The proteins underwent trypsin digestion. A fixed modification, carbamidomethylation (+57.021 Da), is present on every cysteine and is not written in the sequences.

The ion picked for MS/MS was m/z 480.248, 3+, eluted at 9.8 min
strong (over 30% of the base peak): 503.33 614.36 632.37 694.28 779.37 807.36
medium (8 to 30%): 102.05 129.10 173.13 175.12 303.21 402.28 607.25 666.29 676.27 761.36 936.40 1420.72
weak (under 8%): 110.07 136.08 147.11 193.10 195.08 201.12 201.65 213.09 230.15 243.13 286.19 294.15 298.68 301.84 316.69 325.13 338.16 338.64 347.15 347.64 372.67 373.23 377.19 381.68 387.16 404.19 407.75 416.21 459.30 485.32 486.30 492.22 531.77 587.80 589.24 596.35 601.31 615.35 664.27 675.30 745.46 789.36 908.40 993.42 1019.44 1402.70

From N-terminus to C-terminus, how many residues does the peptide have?
The peptide is 12 residues long.

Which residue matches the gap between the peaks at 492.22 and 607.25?
Between the peaks lies a gap of 115.03, matching aspartate (D), for which the residue mass is 115.03.

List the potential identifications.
{"GYRDDSLETVKR": "almost certain, 99%"}

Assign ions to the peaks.
Imm-Y = 136.08, int. SL-CO = 173.13, y1 = 175.12, a2 = 193.10, int. SL = 201.12, y3^2+ = 201.65, int. LE = 243.13, y2-NH3 = 286.19, y2 = 303.21, y5^2+ = 316.69, b6-H2O^2+ = 338.64, b6^2+ = 347.64, y6^2+ = 373.23, b3 = 377.19, int. RDD = 387.16, y3 = 402.28, b7^2+ = 404.19, y7-H2O^2+ = 407.75, y4-H2O = 485.32, y4-NH3 = 486.30, b4 = 492.22, y4 = 503.33, y9^2+ = 531.77, b5-H2O = 589.24, y10-NH3^2+ = 601.31, b5 = 607.25, y5-H2O = 614.36, y5 = 632.37, a6 = 666.29, b6-H2O = 676.27, b6 = 694.28, y6 = 745.46, a7 = 779.37, b7-H2O = 789.36, b7 = 807.36, b8 = 936.40, b9-H2O = 1019.44

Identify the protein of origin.
Cytoplasmic tRNA 2-thiolation protein 1 (NCS6, A0A8S8ZIL6), residues 95 to 106.

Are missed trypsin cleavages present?
Cleavage was missed after R3 and K11, for a total of 2.

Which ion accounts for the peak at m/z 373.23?
m/z 373.23 corresponds to y6^2+, i.e. the last 6 residues (LETVKR), charge 2+.